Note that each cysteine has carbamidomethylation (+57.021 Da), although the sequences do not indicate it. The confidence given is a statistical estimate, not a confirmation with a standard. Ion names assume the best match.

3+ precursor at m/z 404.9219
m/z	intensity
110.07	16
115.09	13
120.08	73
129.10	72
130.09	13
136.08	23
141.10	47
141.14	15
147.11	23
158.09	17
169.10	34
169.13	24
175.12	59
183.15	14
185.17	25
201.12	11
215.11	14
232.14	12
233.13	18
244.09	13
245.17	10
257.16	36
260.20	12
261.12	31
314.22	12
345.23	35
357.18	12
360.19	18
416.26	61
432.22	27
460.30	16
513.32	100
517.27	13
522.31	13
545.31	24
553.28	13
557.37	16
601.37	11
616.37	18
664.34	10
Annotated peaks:
* 136.08 = imm. Y
* 158.09 = y1-NH3
* 175.12 = y1
* 185.17 = a2
* 215.11 = y2-NH3
* 232.14 = y2
* 257.16 = y5 2+
* 345.23 = y3
* 360.19 = int(PYV)
* 416.26 = y4
* 513.32 = y5
* 601.37 = b5
Top hit: VLKPYVPAIGR - 0.99
Modified residues: none; Molecular formula: C58H97N15O13; Precursor error: +4.0 ppm; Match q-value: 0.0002; From protein: Erv29p (ERV29, Q5AMR7); Precursor neutral mass: 1211.744 Da

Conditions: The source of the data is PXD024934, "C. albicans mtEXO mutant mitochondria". Sample source (organism): Candida albicans. Recorded for this sample: material: isolated mitochondria; extract: FASP trypsin digest. The enzyme used for digestion was trypsin. Run on LTQ Orbitrap Elite, fragmented with HCD.